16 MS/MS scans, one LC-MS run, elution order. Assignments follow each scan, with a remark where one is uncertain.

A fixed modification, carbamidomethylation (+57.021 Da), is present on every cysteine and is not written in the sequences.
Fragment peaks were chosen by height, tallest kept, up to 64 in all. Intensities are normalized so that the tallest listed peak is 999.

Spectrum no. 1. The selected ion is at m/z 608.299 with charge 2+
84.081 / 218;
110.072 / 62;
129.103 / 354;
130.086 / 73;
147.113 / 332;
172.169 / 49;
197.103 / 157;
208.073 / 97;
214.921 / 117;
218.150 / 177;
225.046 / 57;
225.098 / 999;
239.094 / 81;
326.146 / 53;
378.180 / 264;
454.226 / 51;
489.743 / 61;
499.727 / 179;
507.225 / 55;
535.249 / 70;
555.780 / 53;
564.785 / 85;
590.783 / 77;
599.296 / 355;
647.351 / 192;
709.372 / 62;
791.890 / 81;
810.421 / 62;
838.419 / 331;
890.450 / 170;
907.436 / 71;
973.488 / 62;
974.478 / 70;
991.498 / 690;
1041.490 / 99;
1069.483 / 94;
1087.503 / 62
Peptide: SHTNRLECAK
Confidence in the match: high, 99%
Annotated peaks: immonium K-NH3 at 84.081 | immonium H at 110.072 | y1-H2O at 129.103 | y1-NH3 at 130.086 | y1 at 147.113 | a2 at 197.103 | y2 at 218.150 | b2 at 225.098 | b3 at 326.146 | y3 at 378.180 | b8 2+ at 499.727 | y4 at 507.225 | b9 2+ at 535.249 | y9-H2O 2+ at 555.780 | y9 2+ at 564.785 | prec-H2O 2+ at 599.296 | b6 at 709.372 | a7 at 810.421 | b7 at 838.419 | y7 at 890.450 | y8-H2O at 973.488 | y8-NH3 at 974.478 | y8 at 991.498 | a9 at 1041.490 | b9 at 1069.483

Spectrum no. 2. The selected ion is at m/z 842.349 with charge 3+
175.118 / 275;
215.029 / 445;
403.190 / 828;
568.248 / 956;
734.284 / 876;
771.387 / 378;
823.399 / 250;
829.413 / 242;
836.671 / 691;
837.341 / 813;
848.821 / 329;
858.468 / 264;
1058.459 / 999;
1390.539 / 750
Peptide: RLLCNGDNDCGDQSDEANCRR
Confidence in the match: fairly high, 90%
Annotated peaks: y1 at 175.118 | y6 2+ at 403.190 | y9 2+ at 568.248 | y12 2+ at 734.284 | b7 at 829.413 | prec-NH3 3+ at 836.671 | y14 2+ at 848.821 | b9 at 1058.459 | b12 at 1390.539

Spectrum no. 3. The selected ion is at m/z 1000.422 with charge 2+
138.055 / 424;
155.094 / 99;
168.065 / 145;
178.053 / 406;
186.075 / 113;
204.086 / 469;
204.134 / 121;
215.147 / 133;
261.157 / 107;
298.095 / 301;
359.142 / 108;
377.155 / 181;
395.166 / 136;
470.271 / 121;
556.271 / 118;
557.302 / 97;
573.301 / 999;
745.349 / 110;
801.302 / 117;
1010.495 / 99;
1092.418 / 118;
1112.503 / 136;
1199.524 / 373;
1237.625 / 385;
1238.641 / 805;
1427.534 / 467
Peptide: HCETCISGFYGDPTNGGK
Confidence in the match: fairly high, 90%
Annotated peaks: y2 at 204.134 | y3 at 261.157 | b2 at 298.095 | y6-NH3 at 556.271 | y6 at 573.301 | y8 at 745.349 | b6 at 801.302 | b9 at 1092.418 | y11 at 1112.503 | y12 at 1199.524 | b12 at 1427.534

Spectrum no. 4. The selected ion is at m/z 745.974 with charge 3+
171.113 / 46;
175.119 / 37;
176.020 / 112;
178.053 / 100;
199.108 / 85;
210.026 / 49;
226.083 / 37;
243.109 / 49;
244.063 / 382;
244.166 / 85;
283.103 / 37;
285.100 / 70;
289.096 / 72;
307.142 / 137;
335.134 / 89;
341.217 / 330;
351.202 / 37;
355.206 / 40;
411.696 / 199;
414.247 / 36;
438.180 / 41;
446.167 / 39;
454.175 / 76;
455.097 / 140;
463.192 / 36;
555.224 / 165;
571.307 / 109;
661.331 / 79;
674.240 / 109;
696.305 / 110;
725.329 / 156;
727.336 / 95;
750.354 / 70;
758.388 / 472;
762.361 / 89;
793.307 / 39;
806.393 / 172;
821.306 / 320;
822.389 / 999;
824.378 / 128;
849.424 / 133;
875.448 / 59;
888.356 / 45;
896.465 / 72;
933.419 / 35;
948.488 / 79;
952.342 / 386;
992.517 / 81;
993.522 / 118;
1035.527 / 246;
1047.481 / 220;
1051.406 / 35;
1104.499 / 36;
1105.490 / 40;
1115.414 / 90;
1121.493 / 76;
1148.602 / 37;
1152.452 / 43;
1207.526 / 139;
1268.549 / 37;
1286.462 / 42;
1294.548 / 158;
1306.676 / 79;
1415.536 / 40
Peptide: M[Oxidation]HSMNGFMYGNQPGLTM[Oxidation]CK
Confidence in the match: fairly high, 95%
Annotated peaks: b2 at 285.100 | y2 at 307.142 | YGN internal at 335.134 | y7 2+ at 411.696 | y3 at 454.175 | YGNQ internal at 463.192 | y4 at 555.224 | y6-CH4SO at 661.331 | b6 at 674.240 | y6 at 725.329 | y7-CH4SO at 758.388 | a7 at 793.307 | b7 at 821.306 | y7 at 822.389 | y8-NH3 at 933.419 | b8 at 952.342 | b9-CH4SO at 1051.406 | y10-NH3 at 1104.499 | b9 at 1115.414 | y10 at 1121.493 | b11 at 1286.462
Likely also present: TPSCGDICNFPPK [z=2] - b2 at 199.108 | y2 at 244.166 | y3 at 341.217 | b4 at 446.167 | y6 at 762.361 | y10 at 1207.526 | y11 at 1294.548

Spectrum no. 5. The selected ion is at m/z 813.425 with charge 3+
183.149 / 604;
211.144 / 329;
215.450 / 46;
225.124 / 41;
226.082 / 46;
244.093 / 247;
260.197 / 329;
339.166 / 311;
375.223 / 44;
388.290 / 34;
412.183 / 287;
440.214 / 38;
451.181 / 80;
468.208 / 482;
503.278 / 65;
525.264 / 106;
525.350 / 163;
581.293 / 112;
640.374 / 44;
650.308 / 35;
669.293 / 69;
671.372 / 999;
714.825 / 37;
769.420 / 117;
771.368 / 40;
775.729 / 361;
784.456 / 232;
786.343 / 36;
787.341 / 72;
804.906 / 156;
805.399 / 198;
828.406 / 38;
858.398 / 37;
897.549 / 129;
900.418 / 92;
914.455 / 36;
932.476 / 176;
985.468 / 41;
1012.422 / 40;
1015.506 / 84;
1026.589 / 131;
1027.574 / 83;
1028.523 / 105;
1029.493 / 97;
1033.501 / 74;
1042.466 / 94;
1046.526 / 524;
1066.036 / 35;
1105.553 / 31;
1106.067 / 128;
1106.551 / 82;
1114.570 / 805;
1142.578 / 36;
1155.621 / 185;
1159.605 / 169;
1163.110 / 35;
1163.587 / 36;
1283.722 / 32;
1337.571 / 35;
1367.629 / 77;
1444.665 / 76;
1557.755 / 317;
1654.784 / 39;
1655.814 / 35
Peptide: LPPTTTCQQQKEELLPAQDIK
Confidence in the match: high, 99%
Annotated peaks: a2 at 183.149 | b2 at 211.144 | QD internal at 244.093 | y2 at 260.197 | y3 at 375.223 | PAQD internal at 412.183 | y4 at 503.278 | PAQDI internal at 525.264 | y6 at 671.372 | b7 at 771.368 | y20 3+ at 775.729 | y7 at 784.456 | y8 at 897.549 | y15 2+ at 914.455 | y17 2+ at 1015.506 | y9 at 1026.589 | y18 2+ at 1066.036 | y19-H2O 2+ at 1105.553 | y19-NH3 2+ at 1106.067 | y19 2+ at 1114.570 | y10 at 1155.621 | y20 2+ at 1163.110 | y11 at 1283.722 | b14 at 1654.784

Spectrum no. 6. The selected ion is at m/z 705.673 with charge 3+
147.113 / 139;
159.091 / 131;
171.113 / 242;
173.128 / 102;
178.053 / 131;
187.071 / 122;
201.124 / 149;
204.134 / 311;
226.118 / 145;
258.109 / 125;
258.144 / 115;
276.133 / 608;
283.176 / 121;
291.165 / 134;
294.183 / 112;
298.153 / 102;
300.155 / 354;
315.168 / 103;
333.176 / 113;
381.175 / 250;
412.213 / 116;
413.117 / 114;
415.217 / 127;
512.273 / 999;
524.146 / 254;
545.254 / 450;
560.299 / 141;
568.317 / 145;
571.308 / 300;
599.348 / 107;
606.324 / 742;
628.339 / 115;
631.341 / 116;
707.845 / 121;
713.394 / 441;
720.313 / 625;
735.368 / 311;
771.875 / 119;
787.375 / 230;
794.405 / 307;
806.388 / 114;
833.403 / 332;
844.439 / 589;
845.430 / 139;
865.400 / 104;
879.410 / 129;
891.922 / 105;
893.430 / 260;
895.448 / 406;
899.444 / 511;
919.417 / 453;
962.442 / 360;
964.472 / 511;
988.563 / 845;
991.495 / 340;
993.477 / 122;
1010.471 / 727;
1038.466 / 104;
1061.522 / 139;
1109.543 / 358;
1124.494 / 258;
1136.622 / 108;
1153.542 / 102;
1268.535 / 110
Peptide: IRITDNMFCAGYKPDEGK
Confidence in the match: high, 99%
Annotated peaks: y1 at 147.113 | y2 at 204.134 | y3-H2O at 315.168 | y3 at 333.176 | y5 at 545.254 | b5 at 599.348 | b6 at 713.394 | b7 at 844.439 | b15 2+ at 891.922 | y8 at 893.430 | y9 at 964.472 | b8 at 991.495 | y10 at 1124.494

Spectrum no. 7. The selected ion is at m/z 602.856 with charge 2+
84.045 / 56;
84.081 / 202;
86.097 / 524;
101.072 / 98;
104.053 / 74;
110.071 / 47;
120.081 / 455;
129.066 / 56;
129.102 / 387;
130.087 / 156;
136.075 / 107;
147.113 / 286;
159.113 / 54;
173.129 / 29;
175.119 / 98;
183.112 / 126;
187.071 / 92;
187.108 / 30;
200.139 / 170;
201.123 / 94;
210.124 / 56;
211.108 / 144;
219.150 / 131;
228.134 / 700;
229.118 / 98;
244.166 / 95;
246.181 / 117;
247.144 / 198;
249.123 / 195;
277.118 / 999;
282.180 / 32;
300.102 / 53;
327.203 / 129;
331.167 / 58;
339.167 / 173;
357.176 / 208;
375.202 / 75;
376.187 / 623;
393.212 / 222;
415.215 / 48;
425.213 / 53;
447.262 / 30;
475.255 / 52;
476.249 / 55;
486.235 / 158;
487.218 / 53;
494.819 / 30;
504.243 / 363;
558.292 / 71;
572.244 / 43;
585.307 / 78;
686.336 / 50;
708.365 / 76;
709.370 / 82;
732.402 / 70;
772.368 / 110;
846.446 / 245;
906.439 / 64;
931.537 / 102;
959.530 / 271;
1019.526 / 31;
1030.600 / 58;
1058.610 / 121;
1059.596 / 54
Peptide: TDRFLVNLVK
Confidence in the match: high, 99%
Annotated peaks: immonium K-NH3 at 84.081 | immonium L/I at 86.097 | immonium F at 120.081 | y1-H2O at 129.102 | y1-NH3 at 130.087 | y1 at 147.113 | y2 at 246.181 | LVN internal at 327.203 | b7-NH3 2+ at 415.215 | y8 2+ at 494.819 | b6 at 732.402 | b7 at 846.446 | a8 at 931.537 | b8 at 959.530

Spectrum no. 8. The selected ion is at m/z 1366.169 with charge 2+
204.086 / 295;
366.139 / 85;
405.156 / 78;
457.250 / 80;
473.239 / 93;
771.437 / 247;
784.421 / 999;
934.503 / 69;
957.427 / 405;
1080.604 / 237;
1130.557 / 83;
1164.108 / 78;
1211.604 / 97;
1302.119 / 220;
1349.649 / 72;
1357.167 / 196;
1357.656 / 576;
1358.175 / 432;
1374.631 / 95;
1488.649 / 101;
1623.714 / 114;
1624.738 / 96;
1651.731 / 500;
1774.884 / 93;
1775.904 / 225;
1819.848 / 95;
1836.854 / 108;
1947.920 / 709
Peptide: CPFPSRPDNGFVNYPAKPTLYYK
Confidence in the match: fairly high, 90%
Annotated peaks: b3 at 405.156 | y3 at 473.239 | y6 at 784.421 | b8 at 957.427 | y9 at 1080.604 | y20 2+ at 1164.108 | b21 2+ at 1211.604 | prec-H2O 2+ at 1357.167 | prec-NH3 2+ at 1357.656 | b12 at 1374.631 | b13 at 1488.649 | b14 at 1651.731 | y15 at 1774.884 | b16 at 1819.848 | b17 at 1947.920

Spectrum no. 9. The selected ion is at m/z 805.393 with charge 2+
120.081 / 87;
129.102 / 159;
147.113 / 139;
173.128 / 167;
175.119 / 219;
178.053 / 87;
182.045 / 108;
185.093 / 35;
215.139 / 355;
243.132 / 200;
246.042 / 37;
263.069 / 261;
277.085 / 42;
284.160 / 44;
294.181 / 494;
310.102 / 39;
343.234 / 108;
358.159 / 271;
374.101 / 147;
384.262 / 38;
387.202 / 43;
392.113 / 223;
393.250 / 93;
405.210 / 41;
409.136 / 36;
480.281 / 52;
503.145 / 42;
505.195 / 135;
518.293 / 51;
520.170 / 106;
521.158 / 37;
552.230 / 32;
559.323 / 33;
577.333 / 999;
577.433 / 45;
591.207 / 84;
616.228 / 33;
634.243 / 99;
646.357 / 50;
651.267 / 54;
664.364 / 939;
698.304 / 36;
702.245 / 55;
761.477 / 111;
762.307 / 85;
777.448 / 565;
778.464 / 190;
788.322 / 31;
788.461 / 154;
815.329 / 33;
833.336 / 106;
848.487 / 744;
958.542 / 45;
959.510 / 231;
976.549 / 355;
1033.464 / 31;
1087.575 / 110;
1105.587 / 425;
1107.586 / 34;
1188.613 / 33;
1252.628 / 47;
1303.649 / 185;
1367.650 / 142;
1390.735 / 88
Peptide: LEDM[Oxidation]EQALSPSVFK
Confidence in the match: high, 99%
Annotated peaks: immonium F at 120.081 | y1-H2O at 129.102 | y1 at 147.113 | SP internal at 185.093 | a2 at 215.139 | b2 at 243.132 | DM[Oxidation] internal at 263.069 | M[Oxidation]E internal at 277.085 | PSV internal at 284.160 | y2 at 294.181 | b3 at 358.159 | EDM[Oxidation]-H2O internal at 374.101 | EDM[Oxidation] internal at 392.113 | y3 at 393.250 | y4 at 480.281 | b4 at 505.195 | DM[Oxidation]EQ internal at 520.170 | EDM[Oxidation]E internal at 521.158 | y5-H2O at 559.323 | y5 at 577.333 | b5-H2O at 616.228 | b5 at 634.243 | y6-H2O at 646.357 | y6 at 664.364 | b6-CH4SO at 698.304 | b6 at 762.307 | y7 at 777.448 | b7-H2O at 815.329 | b7 at 833.336 | y8 at 848.487 | y9-H2O at 958.542 | y9-NH3 at 959.510 | y9 at 976.549 | b9 at 1033.464 | y10-H2O at 1087.575 | y10 at 1105.587 | y11 at 1252.628 | y12-CH4SO at 1303.649 | y12 at 1367.650

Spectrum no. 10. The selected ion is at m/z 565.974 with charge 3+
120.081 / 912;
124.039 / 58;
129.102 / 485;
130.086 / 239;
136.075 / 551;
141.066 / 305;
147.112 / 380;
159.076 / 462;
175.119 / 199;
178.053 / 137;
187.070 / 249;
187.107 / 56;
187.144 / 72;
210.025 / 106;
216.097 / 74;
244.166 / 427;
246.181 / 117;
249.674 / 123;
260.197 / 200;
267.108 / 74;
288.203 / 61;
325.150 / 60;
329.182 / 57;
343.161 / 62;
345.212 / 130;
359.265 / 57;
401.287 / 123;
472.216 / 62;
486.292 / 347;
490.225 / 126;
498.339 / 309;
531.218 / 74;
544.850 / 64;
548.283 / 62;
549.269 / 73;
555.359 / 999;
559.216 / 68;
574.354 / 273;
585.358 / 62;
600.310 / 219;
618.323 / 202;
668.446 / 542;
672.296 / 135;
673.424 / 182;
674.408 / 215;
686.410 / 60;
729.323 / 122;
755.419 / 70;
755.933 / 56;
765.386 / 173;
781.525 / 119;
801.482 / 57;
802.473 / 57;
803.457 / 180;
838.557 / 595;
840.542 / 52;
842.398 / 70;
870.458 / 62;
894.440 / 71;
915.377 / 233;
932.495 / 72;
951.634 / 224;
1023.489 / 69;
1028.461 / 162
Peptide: GEYEEHLGILGPIIR
Confidence in the match: high, 99%
Annotated peaks: immonium Y at 136.075 | a2 at 159.076 | y1 at 175.119 | b2 at 187.070 | y4 2+ at 249.674 | EH internal at 267.108 | y2 at 288.203 | y3 at 401.287 | y4 at 498.339 | y10 2+ at 544.850 | y5 at 555.359 | YEEH internal at 559.216 | y6 at 668.446 | y13 2+ at 755.419 | y7 at 781.525 | y8 at 838.557 | b8 at 915.377 | y9 at 951.634 | b9 at 1028.461

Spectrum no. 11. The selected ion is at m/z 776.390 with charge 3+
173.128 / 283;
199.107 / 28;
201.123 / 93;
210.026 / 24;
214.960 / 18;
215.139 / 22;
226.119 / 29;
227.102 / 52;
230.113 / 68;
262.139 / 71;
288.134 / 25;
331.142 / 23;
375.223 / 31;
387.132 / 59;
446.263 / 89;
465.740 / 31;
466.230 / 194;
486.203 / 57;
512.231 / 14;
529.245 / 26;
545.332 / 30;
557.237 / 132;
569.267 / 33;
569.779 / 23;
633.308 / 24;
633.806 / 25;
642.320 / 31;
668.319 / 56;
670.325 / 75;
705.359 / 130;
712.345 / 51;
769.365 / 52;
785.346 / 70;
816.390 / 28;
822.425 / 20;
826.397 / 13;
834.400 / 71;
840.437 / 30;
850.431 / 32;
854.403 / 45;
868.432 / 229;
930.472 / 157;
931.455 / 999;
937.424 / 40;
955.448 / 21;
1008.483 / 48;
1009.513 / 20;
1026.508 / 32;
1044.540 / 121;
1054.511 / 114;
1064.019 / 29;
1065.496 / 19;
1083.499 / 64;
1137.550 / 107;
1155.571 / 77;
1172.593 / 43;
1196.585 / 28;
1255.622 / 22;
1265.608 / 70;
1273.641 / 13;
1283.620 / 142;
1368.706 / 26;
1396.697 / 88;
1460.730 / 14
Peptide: SITCIHGVWTQLPQCVAIDK as its M+1 isotope
Confidence in the match: fairly high, 90%
Annotated peaks: a2 at 173.128 | b2 at 201.123 | IT internal at 215.139 | PQ internal at 226.119 | TQ internal at 230.113 | y2 at 262.139 | WT internal at 288.134 | CVA internal at 331.142 | y3 at 375.223 | y4 at 446.263 | y8 2+ at 465.740 | TCIH internal at 512.231 | y5 at 545.332 | b11-H2O 2+ at 633.308 | b11-NH3 2+ at 633.806 | b11 2+ at 642.320 | y6 at 705.359 | b6 at 712.345 | b7 at 769.365 | y7-NH3 at 816.390 | a8 at 840.437 | b8-H2O at 850.431 | b8 at 868.432 | y8 at 930.472 | b9 at 1054.511 | b10-H2O at 1137.550 | b10 at 1155.571 | y11-NH3 at 1255.622 | b11-H2O at 1265.608 | b11 at 1283.620 | a12 at 1368.706 | b12 at 1396.697

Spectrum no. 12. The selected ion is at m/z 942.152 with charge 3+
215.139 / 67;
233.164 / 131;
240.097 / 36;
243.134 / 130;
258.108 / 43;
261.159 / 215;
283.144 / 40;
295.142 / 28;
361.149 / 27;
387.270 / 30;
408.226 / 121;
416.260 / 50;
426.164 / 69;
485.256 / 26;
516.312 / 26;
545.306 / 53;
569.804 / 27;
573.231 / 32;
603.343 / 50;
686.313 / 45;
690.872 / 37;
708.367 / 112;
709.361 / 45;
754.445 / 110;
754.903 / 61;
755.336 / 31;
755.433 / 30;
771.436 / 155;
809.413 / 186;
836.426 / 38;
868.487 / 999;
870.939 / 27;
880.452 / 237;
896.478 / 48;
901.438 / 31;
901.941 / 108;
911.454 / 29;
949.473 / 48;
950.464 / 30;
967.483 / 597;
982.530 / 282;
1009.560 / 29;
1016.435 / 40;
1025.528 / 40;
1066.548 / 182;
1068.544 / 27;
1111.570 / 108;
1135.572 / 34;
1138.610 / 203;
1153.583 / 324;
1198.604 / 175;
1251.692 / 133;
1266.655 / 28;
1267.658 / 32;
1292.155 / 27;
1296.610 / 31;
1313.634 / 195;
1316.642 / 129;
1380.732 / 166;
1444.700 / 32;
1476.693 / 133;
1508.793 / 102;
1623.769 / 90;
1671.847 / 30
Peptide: LELELRPTGEIEQYSVSATYELQR
Confidence in the match: high, 99%
Annotated peaks: a2 at 215.139 | EQ-H2O internal at 240.097 | b2 at 243.134 | EQ internal at 258.108 | y3 at 416.260 | b4 at 485.256 | y4 at 545.306 | b10 2+ at 569.804 | b12 2+ at 690.872 | y5 at 708.367 | b6 at 754.445 | b13 2+ at 754.903 | y6 at 809.413 | b14 2+ at 836.426 | b15-H2O 2+ at 870.939 | y7 at 880.452 | y8-H2O at 949.473 | y8-NH3 at 950.464 | y8 at 967.483 | b9 at 1009.560 | y9 at 1066.548 | y10-H2O at 1135.572 | b10 at 1138.610 | y10 at 1153.583 | b11 at 1251.692 | y11 at 1316.642 | b12 at 1380.732 | y12 at 1444.700 | b13 at 1508.793 | b14 at 1671.847
Likely also present: IFFYDSENPPASEVLR [z=2] - b2 at 261.159 | y3 at 387.270 | b3 at 408.226 | y4 at 516.312 | y5 at 603.343 | b5 at 686.313 | y7 at 771.436 | y8 at 868.487 | y9 at 982.530 | b8 at 1016.435 | y10 at 1111.570 | y11 at 1198.604 | y12 at 1313.634 | y13 at 1476.693 | y14 at 1623.769

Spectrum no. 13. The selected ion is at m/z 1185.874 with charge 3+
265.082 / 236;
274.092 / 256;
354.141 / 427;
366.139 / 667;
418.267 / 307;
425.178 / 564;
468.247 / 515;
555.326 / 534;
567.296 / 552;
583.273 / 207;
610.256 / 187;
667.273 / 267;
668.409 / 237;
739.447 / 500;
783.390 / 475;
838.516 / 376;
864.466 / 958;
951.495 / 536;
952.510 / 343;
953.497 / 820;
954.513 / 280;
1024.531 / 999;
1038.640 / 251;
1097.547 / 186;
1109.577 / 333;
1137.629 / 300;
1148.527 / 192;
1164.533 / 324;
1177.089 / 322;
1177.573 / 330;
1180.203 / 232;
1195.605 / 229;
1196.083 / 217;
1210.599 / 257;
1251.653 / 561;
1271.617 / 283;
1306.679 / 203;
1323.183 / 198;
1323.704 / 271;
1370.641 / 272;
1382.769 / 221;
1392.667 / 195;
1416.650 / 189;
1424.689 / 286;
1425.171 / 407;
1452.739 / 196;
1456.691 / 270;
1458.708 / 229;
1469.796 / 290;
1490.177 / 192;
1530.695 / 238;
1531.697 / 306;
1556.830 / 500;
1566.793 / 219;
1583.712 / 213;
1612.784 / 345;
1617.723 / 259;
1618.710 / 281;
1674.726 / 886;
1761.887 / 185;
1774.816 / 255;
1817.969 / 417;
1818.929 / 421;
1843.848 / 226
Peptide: LSNDM[Oxidation]MGSYAEM[Oxidation]KFDHTNSLNIAGLSLDFSSK
Confidence in the match: low, 50%
Runners-up: LSNDMM[Oxidation]GSYAEM[Oxidation]KFDHTNSLNIAGLSLDFSSK (very low, 25%); LSNDM[Oxidation]M[Oxidation]GSYAEMKFDHTNSLNIAGLSLDFSSK (very low, 15%)
These differ only in where the modification sits.
Annotated peaks under the best match: DHT internal at 354.141 | y4 at 468.247 | y5 at 583.273 | y7 at 783.390 | y9 at 953.497 | y10 at 1024.531 | y20 2+ at 1097.547 | y11 at 1137.629 | prec-NH3 3+ at 1180.203 | y12 at 1251.653 | y26 2+ at 1424.689 | y27 2+ at 1490.177

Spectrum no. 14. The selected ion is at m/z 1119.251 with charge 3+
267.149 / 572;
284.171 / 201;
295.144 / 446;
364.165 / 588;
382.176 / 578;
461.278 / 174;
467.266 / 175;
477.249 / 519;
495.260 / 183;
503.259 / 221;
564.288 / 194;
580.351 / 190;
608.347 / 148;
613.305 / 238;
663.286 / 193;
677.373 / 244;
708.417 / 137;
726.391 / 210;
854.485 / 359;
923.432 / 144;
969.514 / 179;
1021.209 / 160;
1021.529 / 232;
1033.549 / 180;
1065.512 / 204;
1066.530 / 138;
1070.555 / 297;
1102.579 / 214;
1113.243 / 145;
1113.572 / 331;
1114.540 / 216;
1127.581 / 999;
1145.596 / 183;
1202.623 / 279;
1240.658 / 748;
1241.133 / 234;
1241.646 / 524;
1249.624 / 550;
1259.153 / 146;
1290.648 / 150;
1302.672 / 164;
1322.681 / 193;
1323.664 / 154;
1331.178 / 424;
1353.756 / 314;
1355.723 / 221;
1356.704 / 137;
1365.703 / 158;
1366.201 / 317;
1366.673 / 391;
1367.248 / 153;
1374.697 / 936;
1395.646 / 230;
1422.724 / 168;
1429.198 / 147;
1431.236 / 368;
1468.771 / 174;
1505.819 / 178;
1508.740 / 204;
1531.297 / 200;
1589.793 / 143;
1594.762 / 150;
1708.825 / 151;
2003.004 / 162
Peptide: FFSLLSGSLNSHGLELNADILGTDKINSGAHK
Confidence in the match: high, 99%
Annotated peaks: a2 at 267.149 | y2 at 284.171 | b2 at 295.144 | b3-H2O at 364.165 | b3 at 382.176 | FSLL internal at 461.278 | a4 at 467.266 | b4-H2O at 477.249 | b4 at 495.260 | y11 2+ at 564.288 | a5 at 580.351 | b5 at 608.347 | y6 at 613.305 | y13 2+ at 677.373 | y7 at 726.391 | y8 at 854.485 | y9 at 969.514 | y20 2+ at 1033.549 | y10 at 1070.555 | prec-H2O 3+ at 1113.243 | prec-NH3 3+ at 1113.572 | y11 at 1127.581 | y22 2+ at 1145.596 | y23 2+ at 1202.623 | y12 at 1240.658 | y24 2+ at 1259.153 | b12 at 1290.648 | y25 2+ at 1302.672 | y26-NH3 2+ at 1322.681 | y26 2+ at 1331.178 | y13 at 1353.756 | y27-H2O 2+ at 1365.703 | y27-NH3 2+ at 1366.201 | y27 2+ at 1374.697 | y28-NH3 2+ at 1422.724 | y28 2+ at 1431.236 | y14 at 1468.771 | y30 2+ at 1531.297 | b15 at 1589.793 | b19 at 2003.004

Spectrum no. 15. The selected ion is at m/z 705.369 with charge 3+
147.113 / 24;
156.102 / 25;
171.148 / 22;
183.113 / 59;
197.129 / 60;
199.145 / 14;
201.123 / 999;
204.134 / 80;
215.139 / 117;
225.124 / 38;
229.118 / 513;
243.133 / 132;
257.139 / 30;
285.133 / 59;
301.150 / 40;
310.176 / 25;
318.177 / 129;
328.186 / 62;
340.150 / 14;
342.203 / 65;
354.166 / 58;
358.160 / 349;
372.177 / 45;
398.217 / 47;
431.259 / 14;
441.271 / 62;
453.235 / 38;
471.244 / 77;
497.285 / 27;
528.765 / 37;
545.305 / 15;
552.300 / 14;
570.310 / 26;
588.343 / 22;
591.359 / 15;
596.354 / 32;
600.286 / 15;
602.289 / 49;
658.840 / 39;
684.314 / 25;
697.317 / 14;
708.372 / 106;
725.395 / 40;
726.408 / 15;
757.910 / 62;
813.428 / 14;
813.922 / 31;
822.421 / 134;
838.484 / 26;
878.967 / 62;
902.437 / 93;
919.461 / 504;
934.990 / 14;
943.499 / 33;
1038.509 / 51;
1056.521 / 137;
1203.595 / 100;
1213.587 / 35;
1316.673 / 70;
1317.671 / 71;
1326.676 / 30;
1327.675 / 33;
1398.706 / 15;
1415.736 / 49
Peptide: DLEIEVVLFHPNYNINGK
Confidence in the match: high, 99%
Annotated peaks: y1 at 147.113 | VV-CO internal at 171.148 | VV internal at 199.145 | a2 at 201.123 | y2 at 204.134 | LE-CO internal at 215.139 | LE-H2O internal at 225.124 | b2 at 229.118 | LE internal at 243.133 | FH-CO internal at 257.139 | FH internal at 285.133 | y3-NH3 at 301.150 | EVV-H2O internal at 310.176 | y3 at 318.177 | EVV internal at 328.186 | b3-H2O at 340.150 | IEV internal at 342.203 | EIE-H2O internal at 354.166 | b3 at 358.160 | EIE internal at 372.177 | LFH internal at 398.217 | y4 at 431.259 | IEVV internal at 441.271 | b4-H2O at 453.235 | b4 at 471.244 | VLFH internal at 497.285 | y9 2+ at 528.765 | y5 at 545.305 | b5 at 600.286 | PNYNI internal at 602.289 | y11 2+ at 658.840 | y6 at 708.372 | y13 2+ at 757.910 | y14-H2O 2+ at 813.428 | y14-NH3 2+ at 813.922 | y15 2+ at 878.967 | y8-NH3 at 902.437 | y8 at 919.461 | y16 2+ at 943.499 | y9 at 1056.521 | y10 at 1203.595 | y11 at 1316.673 | y11 13C at 1317.671 | y12-NH3 at 1398.706 | y12 at 1415.736

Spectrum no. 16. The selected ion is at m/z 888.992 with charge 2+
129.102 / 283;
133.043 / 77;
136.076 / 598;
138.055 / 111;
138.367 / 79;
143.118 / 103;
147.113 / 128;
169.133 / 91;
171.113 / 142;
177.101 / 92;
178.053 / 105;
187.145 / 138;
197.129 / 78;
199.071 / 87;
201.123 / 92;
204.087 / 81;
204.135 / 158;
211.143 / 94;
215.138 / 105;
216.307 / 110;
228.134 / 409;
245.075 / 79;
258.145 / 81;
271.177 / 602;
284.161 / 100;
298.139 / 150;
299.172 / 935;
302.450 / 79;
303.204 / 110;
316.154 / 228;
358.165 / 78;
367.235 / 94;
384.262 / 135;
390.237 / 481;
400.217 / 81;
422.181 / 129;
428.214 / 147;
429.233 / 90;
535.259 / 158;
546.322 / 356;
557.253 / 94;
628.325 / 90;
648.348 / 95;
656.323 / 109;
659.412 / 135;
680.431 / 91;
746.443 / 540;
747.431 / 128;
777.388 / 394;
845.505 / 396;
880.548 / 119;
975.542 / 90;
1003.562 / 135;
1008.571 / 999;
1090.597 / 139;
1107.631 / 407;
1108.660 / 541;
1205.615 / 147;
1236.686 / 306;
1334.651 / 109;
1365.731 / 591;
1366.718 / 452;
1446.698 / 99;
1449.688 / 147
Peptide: IGGAIEEVYVSLGVSVGK
Confidence in the match: high, 99%
Annotated peaks: y1-H2O at 129.102 | immonium Y at 136.076 | a2 at 143.118 | y1 at 147.113 | b2 at 171.113 | SL internal at 201.123 | y2 at 204.135 | b3 at 228.134 | SLG internal at 258.145 | a4 at 271.177 | b4 at 299.172 | y3 at 303.204 | EEV internal at 358.165 | y4 at 390.237 | y6 at 546.322 | y7 at 659.412 | y8 at 746.443 | y9 at 845.505 | y10 at 1008.571 | y11 at 1107.631 | y12 at 1236.686 | y13 at 1365.731

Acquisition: Sample origin: Homo sapiens. The proteins underwent trypsin digestion. Acquired on Q Exactive HF.